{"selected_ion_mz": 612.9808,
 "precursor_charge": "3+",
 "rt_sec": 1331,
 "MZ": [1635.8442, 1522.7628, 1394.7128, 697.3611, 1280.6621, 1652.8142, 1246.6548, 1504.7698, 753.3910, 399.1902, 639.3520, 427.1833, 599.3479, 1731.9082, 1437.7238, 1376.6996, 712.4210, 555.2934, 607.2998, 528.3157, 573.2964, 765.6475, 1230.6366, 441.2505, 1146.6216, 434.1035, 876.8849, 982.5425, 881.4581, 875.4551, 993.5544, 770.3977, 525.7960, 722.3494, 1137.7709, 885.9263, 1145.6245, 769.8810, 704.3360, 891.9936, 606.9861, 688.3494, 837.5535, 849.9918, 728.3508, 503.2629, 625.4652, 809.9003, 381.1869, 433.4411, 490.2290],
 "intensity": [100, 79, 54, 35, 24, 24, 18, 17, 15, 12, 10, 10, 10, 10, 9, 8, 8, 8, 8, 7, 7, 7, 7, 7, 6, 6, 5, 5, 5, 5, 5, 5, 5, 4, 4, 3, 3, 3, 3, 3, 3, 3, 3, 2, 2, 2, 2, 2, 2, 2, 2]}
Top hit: SNLEFTYTKNPFTFK, probability 0.99
Precursor mass error: +6.1 ppm
Intensity explained: 57%
Bond coverage: 10 of 14
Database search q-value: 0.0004
Protein: alpha-glucosidase (P43SY_005707, A0AAD5QAT4)
Order not fixed by the main ion series: P11-K15
Annotation: y5 639.3520 | y6 +N 753.3910 | y7++ +K 441.2505 | y8 +T 982.5425 | y9++ +Y 573.2964 | y10 +T 1246.6548 | y11++ +F 697.3611 | y12 +E 1522.7628 | y13 +L 1635.8442 | y14++ +N 875.4551 | y11-NH3 1376.6996 | y11-H2O++ 688.3494 | y12-H2O 1504.7698 | y13-NH3++ 809.9003 | y14-H2O 1731.9082 | b4-NH3 427.1833 | p-NH3+++ 607.2998

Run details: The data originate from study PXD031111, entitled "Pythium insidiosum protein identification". The specimen is from Pythium sp. PV So7. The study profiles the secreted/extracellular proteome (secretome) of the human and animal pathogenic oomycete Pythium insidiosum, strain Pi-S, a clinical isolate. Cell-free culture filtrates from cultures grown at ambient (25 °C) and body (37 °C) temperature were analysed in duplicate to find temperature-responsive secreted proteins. Conditions of this sample: strain: Pi-S; material: cell-free culture filtrate; medium: Sabouraud dextrose broth; time: 7 days; treatment: 37 °C (body temperature). Proteolytic enzyme: trypsin. Acquired on Bruker Daltonics micrOTOF series.